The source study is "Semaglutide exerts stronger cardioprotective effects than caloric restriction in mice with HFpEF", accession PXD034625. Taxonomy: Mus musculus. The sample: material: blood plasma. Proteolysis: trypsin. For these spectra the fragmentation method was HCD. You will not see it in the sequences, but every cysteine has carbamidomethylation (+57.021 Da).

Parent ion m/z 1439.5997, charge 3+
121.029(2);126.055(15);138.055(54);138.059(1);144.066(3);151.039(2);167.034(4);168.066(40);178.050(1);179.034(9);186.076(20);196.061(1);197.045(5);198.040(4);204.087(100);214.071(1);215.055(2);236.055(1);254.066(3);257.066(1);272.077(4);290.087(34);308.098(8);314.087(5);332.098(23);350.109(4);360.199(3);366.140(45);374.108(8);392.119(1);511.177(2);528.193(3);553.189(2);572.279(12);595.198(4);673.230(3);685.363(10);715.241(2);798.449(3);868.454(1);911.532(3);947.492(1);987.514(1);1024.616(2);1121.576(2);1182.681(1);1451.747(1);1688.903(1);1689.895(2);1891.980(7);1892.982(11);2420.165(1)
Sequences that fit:
#1 YTGNASALLILPDQGR plus an N-glycan near 2627 Da; its composition is open, taking the precursor as the M+1 isotope peak | good, 90%
Ion assignments:
- 360.199: y3 +QGR
- 572.279: y5 +PD
- 685.363: y6 +L
- 798.449: y7 +I
- 911.532: y8 +L
- 1024.616: y9 +L
- 1182.681: y11 +SA
- 987.514: b10-17
- 138.055: oxonium HexNAc fragment
- 144.066: oxonium HexNAc fragment
- 168.066: oxonium HexNAc-2H2O
- 186.076: oxonium HexNAc-H2O
- 204.087: oxonium HexNAc
- 290.087: oxonium NeuGc-H2O
- 308.098: oxonium NeuGc
- 366.140: oxonium HexHexNAc
- 528.193: oxonium Hex2HexNAc
- 1688.903: Y0
- 1891.980: Y1
- 1689.895: Y0 13C
- 1892.982: Y1 13C